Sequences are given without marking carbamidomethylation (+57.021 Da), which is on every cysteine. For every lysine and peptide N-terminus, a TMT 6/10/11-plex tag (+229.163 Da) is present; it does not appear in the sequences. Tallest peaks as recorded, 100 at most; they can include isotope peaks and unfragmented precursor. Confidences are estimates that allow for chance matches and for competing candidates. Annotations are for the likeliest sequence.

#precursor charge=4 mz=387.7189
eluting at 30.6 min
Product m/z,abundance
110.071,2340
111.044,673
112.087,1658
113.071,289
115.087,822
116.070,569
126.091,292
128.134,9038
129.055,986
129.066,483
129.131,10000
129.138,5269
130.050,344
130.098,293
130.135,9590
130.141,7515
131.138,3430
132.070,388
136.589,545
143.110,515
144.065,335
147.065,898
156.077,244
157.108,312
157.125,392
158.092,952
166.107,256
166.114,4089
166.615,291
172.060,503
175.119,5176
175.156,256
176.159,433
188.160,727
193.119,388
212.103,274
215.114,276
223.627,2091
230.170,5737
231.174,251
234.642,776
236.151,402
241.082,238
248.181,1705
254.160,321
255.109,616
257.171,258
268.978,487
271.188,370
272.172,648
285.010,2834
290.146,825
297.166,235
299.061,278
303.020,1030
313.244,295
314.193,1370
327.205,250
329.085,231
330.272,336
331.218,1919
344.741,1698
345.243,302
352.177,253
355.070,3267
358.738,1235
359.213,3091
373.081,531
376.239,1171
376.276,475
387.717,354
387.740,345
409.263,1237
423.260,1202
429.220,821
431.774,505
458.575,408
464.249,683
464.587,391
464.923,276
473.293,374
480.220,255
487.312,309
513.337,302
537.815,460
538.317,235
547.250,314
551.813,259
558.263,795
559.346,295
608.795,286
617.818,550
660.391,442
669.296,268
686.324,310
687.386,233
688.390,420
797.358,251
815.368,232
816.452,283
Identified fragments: y1 +R 175.119, y2 +R 331.218, y2^2 166.114, y3^2 +D 223.627, y5^2 +QE 352.177, b1 +E 359.213, b2^2 +K 358.738, b3^2 +E 423.260, b5^2 +QE 551.813, y1-H2O 157.108, y1-NH3 158.092, y2-NH3 314.193, y3-NH3 429.220, y3-NH3^2 215.114, y4-NH3 558.263, y5-NH3 686.324, y6-NH3 815.368, p^4 387.717, imm R-NH3 112.087, intact tag 230.170, reporter ion 128.134, reporter ion 129.131, reporter ion 129.138, reporter ion 130.135, reporter ion 130.141, reporter ion 131.138, y2^2 13C 166.615, intact tag 13C 231.174
Candidate peptides:
1) EKEQEDRR [firm]
Formula: C58[13C]8H112N18[15N]2O22; Bonds covered: 6 of 7; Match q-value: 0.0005; Taxon: Homo sapiens; Observed mass: 1546.846 Da; Residues the ladder does not order: Q4-E5

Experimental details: The sample was taken from Homo sapiens. Recorded for this sample: strain: KKU-213; material: biliary tract cancer cells; extract: whole proteome. Digestion enzyme: trypsin. The instrument in this experiment was Q Exactive.